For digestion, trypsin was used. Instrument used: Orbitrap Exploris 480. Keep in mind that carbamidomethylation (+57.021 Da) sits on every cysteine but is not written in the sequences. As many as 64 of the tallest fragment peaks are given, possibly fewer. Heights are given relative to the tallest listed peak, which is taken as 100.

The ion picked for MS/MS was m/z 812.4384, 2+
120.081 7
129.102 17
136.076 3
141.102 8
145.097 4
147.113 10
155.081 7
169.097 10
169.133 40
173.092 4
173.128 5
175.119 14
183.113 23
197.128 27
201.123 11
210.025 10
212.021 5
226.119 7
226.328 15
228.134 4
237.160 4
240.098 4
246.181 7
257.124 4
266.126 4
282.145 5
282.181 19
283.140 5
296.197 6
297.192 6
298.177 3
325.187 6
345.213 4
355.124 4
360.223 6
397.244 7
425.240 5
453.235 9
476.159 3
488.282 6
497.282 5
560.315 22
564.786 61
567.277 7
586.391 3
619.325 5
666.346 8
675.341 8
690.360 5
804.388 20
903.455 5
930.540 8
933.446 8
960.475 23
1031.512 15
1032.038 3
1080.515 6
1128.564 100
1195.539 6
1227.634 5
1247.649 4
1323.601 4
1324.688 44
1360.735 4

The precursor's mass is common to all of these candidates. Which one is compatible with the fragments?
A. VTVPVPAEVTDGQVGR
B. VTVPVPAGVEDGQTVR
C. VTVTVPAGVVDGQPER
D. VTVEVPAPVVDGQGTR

Candidate B.

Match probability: 0.99
Fragment matches: internal-PA-CO = 141.102, internal-PA = 169.097, internal-VP-CO = 169.133, a2+ = 173.128, y1+ = 175.119, b2-H2O+ = 183.113, internal-VP = 197.128, b2+ = 201.123, internal-PAG = 226.119, internal-AGV = 228.134, b3-H2O+ = 282.181, internal-VPV = 296.197, internal-TVP = 298.177, internal-VPAG = 325.187, b4+ = 397.244, y5+ = 560.315, y11++ = 564.786, y6+ = 675.341, y7+ = 804.388, y8+ = 903.455, y9+ = 960.475, y10+ = 1031.512, y11+ = 1128.564, y12+ = 1227.634, y13+ = 1324.688